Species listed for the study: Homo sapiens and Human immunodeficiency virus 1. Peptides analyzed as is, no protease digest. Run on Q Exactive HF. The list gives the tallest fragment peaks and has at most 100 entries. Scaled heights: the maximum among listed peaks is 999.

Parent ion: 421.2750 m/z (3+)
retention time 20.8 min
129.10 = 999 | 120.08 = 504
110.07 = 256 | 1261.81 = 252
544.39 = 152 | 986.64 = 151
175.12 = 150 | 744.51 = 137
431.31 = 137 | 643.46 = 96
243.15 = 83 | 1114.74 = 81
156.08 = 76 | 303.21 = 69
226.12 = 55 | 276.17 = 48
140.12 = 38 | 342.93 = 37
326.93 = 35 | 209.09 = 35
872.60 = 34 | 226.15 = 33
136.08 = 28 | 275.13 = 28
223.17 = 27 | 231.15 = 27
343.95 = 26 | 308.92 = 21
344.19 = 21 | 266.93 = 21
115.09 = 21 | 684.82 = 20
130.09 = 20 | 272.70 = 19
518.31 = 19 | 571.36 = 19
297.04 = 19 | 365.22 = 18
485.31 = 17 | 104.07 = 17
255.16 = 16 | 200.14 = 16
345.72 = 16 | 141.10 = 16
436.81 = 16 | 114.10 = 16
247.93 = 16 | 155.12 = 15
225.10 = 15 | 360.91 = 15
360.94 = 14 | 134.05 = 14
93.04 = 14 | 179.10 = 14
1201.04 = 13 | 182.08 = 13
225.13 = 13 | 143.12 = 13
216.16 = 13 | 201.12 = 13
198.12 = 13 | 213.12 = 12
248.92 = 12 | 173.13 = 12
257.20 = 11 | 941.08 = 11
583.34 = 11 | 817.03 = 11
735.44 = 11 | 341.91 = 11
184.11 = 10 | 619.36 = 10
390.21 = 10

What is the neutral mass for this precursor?
Computed: 1260.803 Da. Method: (m/z − 1.00728) × 3.

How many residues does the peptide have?
10 amino acid residues.

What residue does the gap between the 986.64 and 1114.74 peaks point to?
Observed difference: 128.10. Matching residue: lysine (K). Residue mass: 128.09.

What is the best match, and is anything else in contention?
FKNKTVLKKR
Probability: 99%
Runners-up: none

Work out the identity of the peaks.
- immonium F, 120.08
- parent, 1261.81
- y4, 544.39
- y8, 986.64
- y1, 175.12
- y6, 744.51
- y3, 431.31
- y5, 643.46
- y9, 1114.74
- y2, 303.21
- b2, 276.17
- y7, 872.60
- int. NKT, 344.19
- y4^2, 272.70
- b4, 518.31
- y8-NH3^2, 485.31
- y7^2, 436.81
- y3^2, 216.16
- b5, 619.36
- b3, 390.21

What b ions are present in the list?
b2, b3, b4 and b5.

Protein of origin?
Large ribosomal subunit protein bL36m (MRPL36, Q9P0J6, Homo sapiens), residues 66 to 75.

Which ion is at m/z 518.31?
The ion at m/z 518.31 is b4, corresponding to the first 4 residues (FKNK), charge 1+.